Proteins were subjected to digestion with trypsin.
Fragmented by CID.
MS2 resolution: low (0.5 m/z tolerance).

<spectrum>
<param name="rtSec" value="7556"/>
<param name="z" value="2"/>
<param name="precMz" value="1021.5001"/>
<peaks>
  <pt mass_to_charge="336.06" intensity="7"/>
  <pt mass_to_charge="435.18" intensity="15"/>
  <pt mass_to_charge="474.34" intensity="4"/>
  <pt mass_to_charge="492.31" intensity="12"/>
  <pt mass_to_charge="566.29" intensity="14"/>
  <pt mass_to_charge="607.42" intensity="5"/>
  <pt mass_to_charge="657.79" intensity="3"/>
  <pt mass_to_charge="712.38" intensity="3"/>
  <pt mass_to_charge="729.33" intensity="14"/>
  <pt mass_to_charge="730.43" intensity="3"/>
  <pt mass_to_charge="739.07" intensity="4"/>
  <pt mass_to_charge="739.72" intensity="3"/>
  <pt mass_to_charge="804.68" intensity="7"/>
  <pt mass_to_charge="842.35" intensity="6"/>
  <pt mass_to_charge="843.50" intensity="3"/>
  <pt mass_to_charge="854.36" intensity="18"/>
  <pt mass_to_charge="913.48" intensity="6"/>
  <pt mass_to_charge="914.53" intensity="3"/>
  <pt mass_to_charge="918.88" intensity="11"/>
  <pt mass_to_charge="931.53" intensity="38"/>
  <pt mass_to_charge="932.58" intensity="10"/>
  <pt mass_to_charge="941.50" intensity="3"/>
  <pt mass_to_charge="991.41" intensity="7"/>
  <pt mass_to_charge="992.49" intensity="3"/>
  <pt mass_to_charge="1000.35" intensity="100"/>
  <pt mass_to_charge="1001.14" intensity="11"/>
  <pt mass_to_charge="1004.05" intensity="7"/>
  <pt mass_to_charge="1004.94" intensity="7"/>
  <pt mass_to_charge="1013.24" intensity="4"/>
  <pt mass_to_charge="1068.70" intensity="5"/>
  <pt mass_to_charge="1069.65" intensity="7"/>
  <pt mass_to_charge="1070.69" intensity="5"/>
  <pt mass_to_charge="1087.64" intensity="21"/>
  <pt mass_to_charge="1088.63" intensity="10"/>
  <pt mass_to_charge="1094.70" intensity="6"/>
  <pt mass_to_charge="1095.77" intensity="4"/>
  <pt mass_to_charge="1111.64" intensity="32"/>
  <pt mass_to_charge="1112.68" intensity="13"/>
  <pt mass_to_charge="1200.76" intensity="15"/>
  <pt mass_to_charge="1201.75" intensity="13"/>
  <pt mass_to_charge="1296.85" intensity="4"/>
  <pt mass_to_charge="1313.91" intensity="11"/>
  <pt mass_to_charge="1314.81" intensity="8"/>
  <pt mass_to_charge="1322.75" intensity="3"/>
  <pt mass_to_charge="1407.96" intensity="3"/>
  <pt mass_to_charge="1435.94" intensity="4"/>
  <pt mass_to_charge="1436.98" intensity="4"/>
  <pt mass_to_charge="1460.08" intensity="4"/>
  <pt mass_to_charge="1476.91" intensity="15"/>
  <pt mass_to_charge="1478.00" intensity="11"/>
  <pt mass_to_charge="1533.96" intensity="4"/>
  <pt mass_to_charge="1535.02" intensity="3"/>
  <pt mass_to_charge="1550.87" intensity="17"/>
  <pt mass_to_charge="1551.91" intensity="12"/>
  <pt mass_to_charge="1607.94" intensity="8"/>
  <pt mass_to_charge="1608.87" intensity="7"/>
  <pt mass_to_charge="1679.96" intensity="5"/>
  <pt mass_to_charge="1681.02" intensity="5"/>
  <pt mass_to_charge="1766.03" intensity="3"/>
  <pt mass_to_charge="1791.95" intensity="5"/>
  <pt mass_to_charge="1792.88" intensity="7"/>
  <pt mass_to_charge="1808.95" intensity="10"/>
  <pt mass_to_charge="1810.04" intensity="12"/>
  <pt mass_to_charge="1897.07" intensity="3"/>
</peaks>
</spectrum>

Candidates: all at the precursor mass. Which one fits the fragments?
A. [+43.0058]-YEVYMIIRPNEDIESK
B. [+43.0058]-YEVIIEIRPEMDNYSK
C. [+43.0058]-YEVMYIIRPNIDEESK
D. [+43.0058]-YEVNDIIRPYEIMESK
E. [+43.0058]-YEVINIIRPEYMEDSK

The answer is C. b and y ions matched in the spectrum: 17 for A, 8 for B, 24 for C, 10 for D and 7 for E.

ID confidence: high, 90%
Matched peaks:
492.31 → y4
607.42 → y5
931.53 → y8
1087.64 → y9
1200.76 → y10
1313.91 → y11
1476.91 → y12
739.07 → y12²⁺
1607.94 → y13
804.68 → y13²⁺
854.36 → y14²⁺
918.88 → y15²⁺
336.06 → b2
435.18 → b3
566.29 → b4
729.33 → b5
842.35 → b6
1111.64 → b8
1322.75 → b10
1435.94 → b11
1550.87 → b12
1679.96 → b13
1808.95 → b14
474.34 → y4-H2O
913.48 → y8-H2O
1069.65 → y9-H2O
1296.85 → y11-NH3
712.38 → b5-NH3
1094.70 → b8-NH3
1533.96 → b12-NH3
1791.95 → b14-NH3
730.43 → b5+i
843.50 → b6+i
932.58 → y8+i
1088.63 → y9+i
1095.77 → b8-NH3+i
1112.68 → b8+i
1201.75 → y10+i
1314.81 → y11+i
1436.98 → b11+i
1478.00 → y12+i
1535.02 → b12-NH3+i
1551.91 → b12+i
1608.87 → y13+i
1681.02 → b13+i
1792.88 → b14-NH3+i
1810.04 → b14+i